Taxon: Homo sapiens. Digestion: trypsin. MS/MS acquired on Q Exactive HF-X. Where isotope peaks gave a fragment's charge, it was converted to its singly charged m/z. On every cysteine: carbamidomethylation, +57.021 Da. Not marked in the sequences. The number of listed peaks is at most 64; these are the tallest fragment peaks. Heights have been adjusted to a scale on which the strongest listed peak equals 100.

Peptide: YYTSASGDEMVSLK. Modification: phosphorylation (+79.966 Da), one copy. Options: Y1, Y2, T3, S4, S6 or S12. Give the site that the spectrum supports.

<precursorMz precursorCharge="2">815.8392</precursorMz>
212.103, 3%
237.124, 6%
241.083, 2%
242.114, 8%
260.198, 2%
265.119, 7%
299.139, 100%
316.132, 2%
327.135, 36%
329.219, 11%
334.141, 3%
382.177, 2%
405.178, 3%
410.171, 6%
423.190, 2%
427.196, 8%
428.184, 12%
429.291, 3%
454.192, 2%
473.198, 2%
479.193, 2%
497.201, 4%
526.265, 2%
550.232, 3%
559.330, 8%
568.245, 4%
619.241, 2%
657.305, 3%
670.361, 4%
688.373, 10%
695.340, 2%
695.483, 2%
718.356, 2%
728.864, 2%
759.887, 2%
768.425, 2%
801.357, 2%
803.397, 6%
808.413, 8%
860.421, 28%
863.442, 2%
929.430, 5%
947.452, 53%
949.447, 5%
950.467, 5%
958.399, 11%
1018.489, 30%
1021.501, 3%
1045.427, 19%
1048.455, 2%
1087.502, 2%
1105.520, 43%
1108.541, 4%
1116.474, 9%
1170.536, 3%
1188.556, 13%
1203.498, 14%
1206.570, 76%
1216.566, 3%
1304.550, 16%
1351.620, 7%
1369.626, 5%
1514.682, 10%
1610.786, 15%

YYTSASGDEMVS[Phospho]LK, with S12 as the site. Putting the modification on S12 matches y3 at 427.196, y5 at 657.305 and y8 at 958.399; putting it on S6 does not. The observation of y8 at 958.399, y9 at 1045.427 and y10 at 1116.474 is consistent with S12 and inconsistent with S4. The modification must be on S12, not on T3, to fit b3 at 428.184, y9 at 1045.427 and y11 at 1203.498.

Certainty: secure, 99%
Peaks accounted for:
299.139 a2
1206.570 y12-H3PO4
947.452 y9-H3PO4
1105.520 y11-H3PO4
327.135 b2
1018.489 y10-H3PO4
860.421 y8-H3PO4
1045.427 y9
1304.550 y12
1203.498 y11
428.184 b3
958.399 y8
329.219 y3-H3PO4
688.373 y6-H3PO4
1116.474 y10
427.196 y3
559.330 y5-H3PO4
265.119 internal YT
237.124 internal YT-CO
410.171 b3-H2O
803.397 y7-H3PO4
1369.626 y13-H3PO4
568.245 b5-H2O
497.201 b4-H2O
657.305 y5
260.198 y2
423.190 internal YTSA
526.265 y4